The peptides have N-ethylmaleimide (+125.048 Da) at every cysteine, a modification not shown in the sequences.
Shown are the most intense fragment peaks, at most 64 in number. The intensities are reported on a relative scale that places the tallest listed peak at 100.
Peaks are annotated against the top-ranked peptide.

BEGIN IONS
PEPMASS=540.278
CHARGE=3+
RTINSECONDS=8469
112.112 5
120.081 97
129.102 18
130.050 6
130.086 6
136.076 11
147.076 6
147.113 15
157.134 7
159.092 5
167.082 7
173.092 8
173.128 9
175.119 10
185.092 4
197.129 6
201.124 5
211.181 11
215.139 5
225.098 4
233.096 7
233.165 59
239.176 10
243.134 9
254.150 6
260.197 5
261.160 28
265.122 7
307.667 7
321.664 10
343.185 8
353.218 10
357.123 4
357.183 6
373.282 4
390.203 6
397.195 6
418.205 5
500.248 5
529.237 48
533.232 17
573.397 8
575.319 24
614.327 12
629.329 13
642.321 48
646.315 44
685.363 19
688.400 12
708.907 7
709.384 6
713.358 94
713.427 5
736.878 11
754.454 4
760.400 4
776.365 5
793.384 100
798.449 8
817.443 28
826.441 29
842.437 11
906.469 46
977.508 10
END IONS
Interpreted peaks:
y1+ 147.076
y4+ 533.232
y5+ 646.315
y6+ 793.384
y6++ 397.195
y7+ 906.469
y8+ 977.508
b4+ 529.237
b4++ 265.122
b5+ 642.321
b5++ 321.664
b6+ 713.358
b6++ 357.183
b7+ 826.441
b12++ 736.878
y1-NH3+ 130.050
y6-NH3+ 776.365
a5+ 614.327
a6+ 685.363
a7+ 798.449
int(IF-CO) 233.165
int(IF) 261.160
int(LRDD) 500.248
immonium F 120.081
Proposed peptide: DREQLAIFLRDDQ, 0.98
Mods: none
Backbone bonds with an ion: 7 of 12
Precursor neutral mass: 1617.812 Da
Residues whose order the peaks leave open: D1-Q4, R10-D12

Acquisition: In terms of species, the sample is from Drosophila melanogaster. Sample conditions: strain: S2R+; material: cells; genotype: control knockdown (lacZ dsRNA). Proteins were cut into peptides with trypsin. For these measurements the instrument was Q Exactive Plus and fragmentation was done by HCD.